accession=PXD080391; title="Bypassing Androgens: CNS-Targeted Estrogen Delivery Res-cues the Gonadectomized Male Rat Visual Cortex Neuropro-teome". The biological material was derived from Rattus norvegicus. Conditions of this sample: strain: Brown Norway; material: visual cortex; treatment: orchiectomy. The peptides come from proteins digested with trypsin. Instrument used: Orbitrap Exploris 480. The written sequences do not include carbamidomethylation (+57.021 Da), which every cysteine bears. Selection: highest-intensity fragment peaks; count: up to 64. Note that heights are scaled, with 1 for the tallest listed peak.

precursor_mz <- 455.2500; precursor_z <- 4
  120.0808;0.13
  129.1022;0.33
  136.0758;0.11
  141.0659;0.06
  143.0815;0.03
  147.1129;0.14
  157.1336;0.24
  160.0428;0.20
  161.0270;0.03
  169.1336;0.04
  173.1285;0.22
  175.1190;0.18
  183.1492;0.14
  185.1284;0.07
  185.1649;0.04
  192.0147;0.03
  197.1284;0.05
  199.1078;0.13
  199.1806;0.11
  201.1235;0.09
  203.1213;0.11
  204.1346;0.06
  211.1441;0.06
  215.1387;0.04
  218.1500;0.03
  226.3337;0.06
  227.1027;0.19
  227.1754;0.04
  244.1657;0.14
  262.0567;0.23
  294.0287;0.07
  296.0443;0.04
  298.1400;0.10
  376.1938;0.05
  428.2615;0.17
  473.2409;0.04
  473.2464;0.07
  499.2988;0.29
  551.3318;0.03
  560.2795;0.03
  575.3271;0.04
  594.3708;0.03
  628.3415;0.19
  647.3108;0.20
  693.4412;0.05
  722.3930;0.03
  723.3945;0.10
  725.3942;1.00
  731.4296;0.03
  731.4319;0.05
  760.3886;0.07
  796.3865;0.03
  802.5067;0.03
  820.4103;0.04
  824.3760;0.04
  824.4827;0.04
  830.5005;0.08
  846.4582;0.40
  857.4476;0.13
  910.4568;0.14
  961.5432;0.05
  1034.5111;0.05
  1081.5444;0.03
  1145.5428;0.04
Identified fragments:
175.1190 y1
376.1938 y3
473.2464 y4
560.2795 y5
647.3108 y6
760.3886 y7
857.4476 y8
824.4827 b7
961.5432 b8
203.1213 a2
Call: MVQRPVIHPLSSPSNR (0.90)
Modified residues: none
Theoretical neutral mass: 1816.9730 Da
Explained intensity: 13%
Bonds covered: 8 of 15
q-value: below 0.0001
Species: Rattus norvegicus
Measured neutral mass: 1816.971 Da
Order not shown by the fragments: M1-I7, S14-N15